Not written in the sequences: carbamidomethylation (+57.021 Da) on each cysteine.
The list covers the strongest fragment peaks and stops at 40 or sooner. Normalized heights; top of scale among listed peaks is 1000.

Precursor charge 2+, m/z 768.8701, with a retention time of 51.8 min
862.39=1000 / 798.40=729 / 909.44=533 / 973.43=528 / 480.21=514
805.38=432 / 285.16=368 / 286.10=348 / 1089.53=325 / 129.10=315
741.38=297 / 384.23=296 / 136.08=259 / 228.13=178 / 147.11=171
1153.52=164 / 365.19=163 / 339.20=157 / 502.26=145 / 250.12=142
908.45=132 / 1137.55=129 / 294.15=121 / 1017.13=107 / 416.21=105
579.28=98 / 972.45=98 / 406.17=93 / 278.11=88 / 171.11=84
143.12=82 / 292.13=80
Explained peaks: 147.11 y1, 294.15 y2, 365.19 y3, 480.21 y4, 579.28 y5, 805.38 y7, 862.39 y8, 1153.52 y10, 384.23 b4, 416.21 y4-CH4SO, 741.38 y7-CH4SO, 798.40 y8-CH4SO, 972.45 y9-H2O, 973.43 y9-NH3, 1089.53 y10-CH4SO, 129.10 a2, 143.12 internal-GL-CO, 171.11 internal-GL, 228.13 internal-LN, 250.12 internal-NY-CO, 278.11 internal-NY, 285.16 internal-GLN, 292.13 internal-YQ, 406.17 internal-NYQ, 136.08 imm. Y
First choice: VGLNYQGPEVDAM[Oxidation]K (confidence 99%)
Error: -2.2 ppm; Explained intensity: 81%; Cleavages seen: 8 of 13; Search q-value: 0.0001; Protein: SEC7 domain-containing protein (A0A3Q7GH03); Order taken from the database: V1-N4, Y5-Q6, P8-E9

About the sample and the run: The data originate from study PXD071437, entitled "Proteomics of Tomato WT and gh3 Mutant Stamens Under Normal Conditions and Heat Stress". The sample was taken from Solanum lycopersicum. Sample details: strain: Micro-Tom; material: stamens from 10 mm floral buds. Proteolysis was carried out with trypsin. Measurements were performed with Q Exactive as the instrument.